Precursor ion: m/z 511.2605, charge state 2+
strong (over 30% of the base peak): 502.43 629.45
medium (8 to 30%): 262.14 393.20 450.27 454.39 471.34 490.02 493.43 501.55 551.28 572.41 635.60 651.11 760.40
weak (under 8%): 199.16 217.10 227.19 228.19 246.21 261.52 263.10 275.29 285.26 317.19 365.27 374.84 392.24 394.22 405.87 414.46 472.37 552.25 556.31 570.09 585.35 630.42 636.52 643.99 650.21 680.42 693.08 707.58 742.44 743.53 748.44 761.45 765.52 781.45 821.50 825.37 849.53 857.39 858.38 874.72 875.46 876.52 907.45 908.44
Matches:
#1 [Carbamyl]-AFMGTPVQK [90%]
Modifications: carbamylation on the N-terminus
Molecular formula: C45H72N12O13S
Calculated mass: 1020.5063 Da
Intensity explained: 61%
Bonds covered: 5 of 8
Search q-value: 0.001
Protein: Proliferation marker protein Ki-67 (MKI67, P46013)
Organism: Homo sapiens
Neutral mass: 1020.506 Da
Residues whose order the peaks leave open: A1-F2, P6-Q8
Peak identities:
precursor-H2O 2+ 502.43
y6 629.45
y4 471.34
b5 551.28
b3 393.20
y8 2+ or y4-NH3 454.39
b2 262.14
y5 572.41
y7 760.40
b4 450.27
y4 iso1 472.37
b5 iso1 552.25
y7 iso1 761.45
b8 875.46
b3 iso1 394.22
b8-H2O 857.39
y7-H2O 742.44
a3 365.27
b8 iso1 876.52

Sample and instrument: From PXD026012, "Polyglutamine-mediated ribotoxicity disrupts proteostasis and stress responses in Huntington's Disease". The study covers Homo sapiens and Mus musculus. Experimental condition: method: CID, ion trap MS/MS peak list (MaxQuant). The proteins were cleaved with trypsin. Expect fragment mass errors of up to 0.5 m/z.